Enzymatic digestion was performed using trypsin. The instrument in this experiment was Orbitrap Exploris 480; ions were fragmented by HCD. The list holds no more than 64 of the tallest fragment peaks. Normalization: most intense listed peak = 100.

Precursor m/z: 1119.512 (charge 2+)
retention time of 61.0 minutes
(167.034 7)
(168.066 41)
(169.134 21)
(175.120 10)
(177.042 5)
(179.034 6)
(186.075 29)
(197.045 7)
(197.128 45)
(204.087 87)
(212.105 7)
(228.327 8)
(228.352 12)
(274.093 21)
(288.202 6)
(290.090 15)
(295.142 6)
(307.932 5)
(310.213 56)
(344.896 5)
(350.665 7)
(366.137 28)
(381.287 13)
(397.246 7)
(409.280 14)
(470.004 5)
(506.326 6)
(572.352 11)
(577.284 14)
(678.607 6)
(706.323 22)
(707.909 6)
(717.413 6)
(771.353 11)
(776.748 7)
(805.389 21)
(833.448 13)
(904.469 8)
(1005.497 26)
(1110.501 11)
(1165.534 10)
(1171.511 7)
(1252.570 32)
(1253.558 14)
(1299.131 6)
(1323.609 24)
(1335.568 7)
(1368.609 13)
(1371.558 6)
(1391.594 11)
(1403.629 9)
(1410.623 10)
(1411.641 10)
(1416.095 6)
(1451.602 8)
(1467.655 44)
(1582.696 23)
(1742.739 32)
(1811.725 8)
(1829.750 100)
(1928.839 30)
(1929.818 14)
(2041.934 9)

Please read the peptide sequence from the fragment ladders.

Precursor record: m/z 1119.512 | charge 2+ | neutral mass 2237.009 Da.

y fragments, read from the C-terminus, starting with one water and one proton (19.018):
y1 175.120: +156.102 = R
y2 288.202: +113.082 = L/I
y4 577.284: +289.082 = possibly C(+57.02) + E (order not shown)
y5 706.323: +129.039 = E
y6 805.389: +99.066 = V
y7 904.469: +99.080 = V
y9 1165.534: +261.065 = possibly C(+57.02) + T, or M(+15.99) + N (order not shown)
y10 1252.570: +87.036 = S
y11 1323.609: +71.039 = A
y12 1410.623: +87.014 = S
y13 1467.655: +57.032 = G
y14 1582.696: +115.041 = D
y15 1742.739: +160.043 = C(+57.02)
y17 1928.839: +186.100 = possibly S + V (order not shown)
y18 2041.934: +113.095 = L/I
MH+ - last y ion: 196.08 = residues not identified by this step

The b ladder begins at 1.007 (a proton) and is read from the N-terminus:
b2 197.128: +196.121 = possibly P + V (order not shown)
b3 310.213: +113.085 = L/I
b4 409.280: +99.067 = V

b 409.280 plus y 1742.739 differs from the neutral mass plus two protons by 87.00 = S

Putting the steps together: {196.121}LVSC(+57.02)DGSAS{261.065}VVE{289.082}LR. This is not a full sequence. Each L may be isoleucine.

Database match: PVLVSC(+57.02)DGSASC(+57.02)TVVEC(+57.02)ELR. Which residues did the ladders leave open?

PV accounts for the 196.121 gap (calc. 196.121).
C(+57.02)T accounts for the 261.065 gap (calc. 261.078).
C(+57.02)E accounts for the 289.082 gap (calc. 289.073).
The peptide's calculated mass is 2237.013 Da.

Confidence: near certain, 99%
Peaks accounted for: 175.120: y1 | 288.202: y2 | 577.284: y4 | 706.323: y5 | 805.389: y6 | 904.469: y7 | 1005.497: y8 | 1165.534: y9 | 1252.570: y10 | 1323.609: y11 | 1410.623: y12 | 1467.655: y13 | 1582.696: y14 | 1742.739: y15 | 1829.750: y16 | 1928.839: y17 | 2041.934: y18 | 197.128: b2 | 310.213: b3 | 409.280: b4 | 1811.725: y16-H2O | 169.134: a2 | 381.287: a4 | 1110.501: p-H2O++